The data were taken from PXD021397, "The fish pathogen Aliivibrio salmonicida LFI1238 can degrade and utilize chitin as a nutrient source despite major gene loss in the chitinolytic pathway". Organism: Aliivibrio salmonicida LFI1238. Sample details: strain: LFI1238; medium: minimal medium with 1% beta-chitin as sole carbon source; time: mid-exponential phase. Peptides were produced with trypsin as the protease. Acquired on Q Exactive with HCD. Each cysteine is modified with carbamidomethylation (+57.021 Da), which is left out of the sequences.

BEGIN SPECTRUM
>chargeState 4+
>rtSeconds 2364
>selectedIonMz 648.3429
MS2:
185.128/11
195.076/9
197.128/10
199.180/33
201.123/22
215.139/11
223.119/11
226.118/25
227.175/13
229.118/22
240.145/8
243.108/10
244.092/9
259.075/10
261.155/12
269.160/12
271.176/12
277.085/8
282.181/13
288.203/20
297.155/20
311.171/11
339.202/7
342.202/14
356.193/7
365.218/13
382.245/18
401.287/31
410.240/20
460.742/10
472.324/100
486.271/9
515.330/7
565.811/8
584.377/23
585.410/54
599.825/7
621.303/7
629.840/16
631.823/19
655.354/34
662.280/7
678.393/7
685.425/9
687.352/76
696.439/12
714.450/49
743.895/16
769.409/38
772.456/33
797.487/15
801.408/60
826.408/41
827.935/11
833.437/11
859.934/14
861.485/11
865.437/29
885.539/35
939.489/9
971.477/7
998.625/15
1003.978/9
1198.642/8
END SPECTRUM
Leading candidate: M[+15.9949]RPYLSRPLQDLDQM[+15.9949]ELALLR
Certainty: 99%
Modified residues: oxidation on M1 and oxidation on M15
Theoretical neutral mass: 2589.3407 Da
Cleavages seen: 12 of 20
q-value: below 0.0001
From protein: Transcription antitermination protein NusB (nusB, B6EIA0)
Location: 84-104
Organism: Aliivibrio salmonicida
Neutral mass: 2589.342 Da
Explained peaks: y4 = 472.324, b11(2+) = 687.352, b13(2+) = 801.408, y5 = 585.410, y6 = 714.450, LL-CO internal = 199.180, y3 = 401.287, b14(2+) = 865.437, LS internal = 201.123, DL internal = 229.118, y2 = 288.203, b12(2+) = 743.895, b10(2+) = 629.840, y7-CH4SO = 797.487, LL internal = 227.175, y2-NH3 = 271.176, y6-H2O = 696.439, y7 = 861.485, LA internal = 185.128, M[+15.9949]E-H2O internal = 259.075, b7(2+) = 460.742, y8-H2O(2+) = 486.271, QD internal = 244.092, b9(2+) = 565.811, M[+15.9949]E internal = 277.085, b2-CH4SO = 240.145, PLQ internal = 339.202